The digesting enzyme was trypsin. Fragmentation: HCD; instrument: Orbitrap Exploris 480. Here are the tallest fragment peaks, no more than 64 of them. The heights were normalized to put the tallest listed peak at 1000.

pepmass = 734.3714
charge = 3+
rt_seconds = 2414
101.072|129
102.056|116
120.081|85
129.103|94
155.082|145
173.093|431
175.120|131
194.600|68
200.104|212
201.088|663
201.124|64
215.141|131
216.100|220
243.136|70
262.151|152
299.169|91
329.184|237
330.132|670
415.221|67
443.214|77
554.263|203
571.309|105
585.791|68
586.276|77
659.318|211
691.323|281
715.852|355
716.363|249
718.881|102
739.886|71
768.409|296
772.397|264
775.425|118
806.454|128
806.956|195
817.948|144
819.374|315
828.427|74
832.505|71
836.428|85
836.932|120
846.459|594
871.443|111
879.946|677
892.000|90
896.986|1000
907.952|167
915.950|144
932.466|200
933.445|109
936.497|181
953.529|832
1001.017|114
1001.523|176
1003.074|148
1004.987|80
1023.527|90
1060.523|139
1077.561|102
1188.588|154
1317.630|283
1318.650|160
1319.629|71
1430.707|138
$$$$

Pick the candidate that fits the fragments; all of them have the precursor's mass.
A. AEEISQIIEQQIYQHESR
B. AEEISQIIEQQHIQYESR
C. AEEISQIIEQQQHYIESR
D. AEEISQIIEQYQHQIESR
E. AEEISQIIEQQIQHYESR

Selected: E, AEEISQIIEQQIQHYESR. b and y ion matches: 18 for A, 18 for B, 17 for C, 16 for D and 20 for E.

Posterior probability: 99%
Explained peaks: 101.072 imm. Q | 102.056 imm. E | 173.093 a_2 | 175.120 y_1 | 201.088 b_2 | 201.124 IS internal | 215.141 EI-CO internal | 216.100 SQ internal | 243.136 EI internal | 262.151 y_2 | 329.184 ISQ internal | 330.132 b_3 | 415.221 a_4 | 443.214 b_4 | 554.263 y_4 | 585.791 y_9-H2O²⁺ | 586.276 y_9-NH3²⁺ | 659.318 y_10²⁺ | 691.323 y_5 | 715.852 y_11²⁺ | 772.397 y_12²⁺ | 819.374 y_6 | 836.428 y_13²⁺ | 836.932 y_13²⁺ 13C | 871.443 y_14-NH3²⁺ | 879.946 y_14²⁺ | 932.466 y_7 | 936.497 y_15²⁺ | 1001.017 y_16²⁺ | 1001.523 y_16²⁺ 13C | 1004.987 b_17-H2O²⁺ | 1060.523 y_8 | 1188.588 y_9 | 1317.630 y_10 | 1430.707 y_11